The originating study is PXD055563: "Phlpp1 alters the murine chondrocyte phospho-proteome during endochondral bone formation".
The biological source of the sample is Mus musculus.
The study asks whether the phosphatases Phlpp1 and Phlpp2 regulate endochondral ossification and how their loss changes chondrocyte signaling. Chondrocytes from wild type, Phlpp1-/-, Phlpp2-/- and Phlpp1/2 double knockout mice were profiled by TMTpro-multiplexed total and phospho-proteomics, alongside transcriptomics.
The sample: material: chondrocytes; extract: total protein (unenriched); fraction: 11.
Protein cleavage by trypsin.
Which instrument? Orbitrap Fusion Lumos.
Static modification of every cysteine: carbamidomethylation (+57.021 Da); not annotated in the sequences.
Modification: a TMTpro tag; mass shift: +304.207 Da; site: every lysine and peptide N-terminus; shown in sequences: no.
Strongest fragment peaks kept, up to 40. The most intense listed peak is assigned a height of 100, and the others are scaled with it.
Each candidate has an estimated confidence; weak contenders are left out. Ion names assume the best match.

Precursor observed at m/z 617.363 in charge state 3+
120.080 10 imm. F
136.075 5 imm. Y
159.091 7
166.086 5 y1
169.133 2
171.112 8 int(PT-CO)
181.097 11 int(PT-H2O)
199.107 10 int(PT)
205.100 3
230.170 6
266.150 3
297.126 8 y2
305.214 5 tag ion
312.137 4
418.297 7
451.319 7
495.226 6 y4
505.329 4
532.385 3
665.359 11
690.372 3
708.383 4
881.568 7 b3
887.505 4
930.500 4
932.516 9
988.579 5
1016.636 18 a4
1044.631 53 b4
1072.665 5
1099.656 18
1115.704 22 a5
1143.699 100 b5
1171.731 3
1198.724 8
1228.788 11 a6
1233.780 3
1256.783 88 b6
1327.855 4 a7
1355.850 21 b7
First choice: KGSYVLVPTMF (prob. 99%)
Modifications: only the fixed ones
Chemical formula: C75[13C]14H142N14[15N]4O21S
Calculated mass: 1849.0669 Da
Intensity explained: 76%
Organism: Mus musculus
Residues the ladder does not order: K1-S3, P8-T9